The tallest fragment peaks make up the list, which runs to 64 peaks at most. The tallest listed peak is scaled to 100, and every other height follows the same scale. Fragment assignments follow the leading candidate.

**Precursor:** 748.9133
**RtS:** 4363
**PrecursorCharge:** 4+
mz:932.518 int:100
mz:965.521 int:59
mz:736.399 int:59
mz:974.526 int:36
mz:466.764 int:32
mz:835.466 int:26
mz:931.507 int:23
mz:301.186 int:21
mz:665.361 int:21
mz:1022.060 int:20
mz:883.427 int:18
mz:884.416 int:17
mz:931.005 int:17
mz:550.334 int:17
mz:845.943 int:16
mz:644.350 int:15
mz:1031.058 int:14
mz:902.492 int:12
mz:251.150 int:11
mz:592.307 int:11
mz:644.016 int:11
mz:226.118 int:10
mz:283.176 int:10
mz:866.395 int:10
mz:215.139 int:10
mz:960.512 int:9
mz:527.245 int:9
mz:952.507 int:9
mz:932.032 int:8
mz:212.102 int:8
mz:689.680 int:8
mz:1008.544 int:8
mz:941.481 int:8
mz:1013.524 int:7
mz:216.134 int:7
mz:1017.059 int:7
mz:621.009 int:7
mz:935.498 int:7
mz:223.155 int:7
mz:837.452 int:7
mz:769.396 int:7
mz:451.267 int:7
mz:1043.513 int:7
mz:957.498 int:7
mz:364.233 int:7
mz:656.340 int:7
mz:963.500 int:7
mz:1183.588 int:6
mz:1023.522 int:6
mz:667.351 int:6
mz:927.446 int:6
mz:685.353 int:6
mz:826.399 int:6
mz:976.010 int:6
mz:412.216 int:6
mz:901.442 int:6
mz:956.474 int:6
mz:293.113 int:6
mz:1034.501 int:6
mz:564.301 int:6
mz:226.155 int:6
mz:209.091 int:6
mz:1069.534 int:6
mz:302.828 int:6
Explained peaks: 932.52 [y8], 965.52 [b17-H2O^2+], 736.40 [y6], 974.53 [b17^2+], 466.76 [y8^2+], 835.47 [y7], 931.51 [b16^2+ 13C], 665.36 [y5], 1022.06 [b18-H2O^2+], 931.01 [b16^2+], 550.33 [y4], 845.94 [b14^2+], 1031.06 [b18^2+], 902.49 [b15^2+], 251.15 [internal-HL], 621.01 [b16^3+], 935.50 [b8], 223.16 [internal-HL-CO], 837.45 [b14-NH3^2+], 451.27 [y3], 364.23 [internal-HLL], 667.35 [b6-H2O], 685.35 [b6], 564.30 [b14^3+]
Hits:
- TFVHTVHLLQRQTELGSLPVADVLYR, 0.90
Modified residues: none | Chemical formula: C136H218N38O38 | Error: -1.8 ppm | Matched intensity: 61% | Protein match: HECT domain E3 ubiquitin protein ligase 4 (Hectd4, E9Q2E4) | Residues: 240-265 | Taxon: Mus musculus | Residues whose order the peaks leave open: T1-V6, H7-L8, L9-E14, L24-R26

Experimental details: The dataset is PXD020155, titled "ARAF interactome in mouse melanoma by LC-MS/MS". Sample: Mus musculus. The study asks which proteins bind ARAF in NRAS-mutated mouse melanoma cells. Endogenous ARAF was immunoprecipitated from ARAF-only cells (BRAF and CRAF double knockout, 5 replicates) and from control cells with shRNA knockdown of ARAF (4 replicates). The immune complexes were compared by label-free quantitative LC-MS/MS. Sample conditions: strain: NRAS-mutated mouse melanoma cells; material: cultured melanoma cells; medium: HAM F-12 with 10% fetal bovine serum; extract: anti-ARAF immunoprecipitation, on-bead tryptic digest. Proteolysis: trypsin. The peptide ions were fragmented by HCD; the mass spectrometer was Q Exactive HF-X.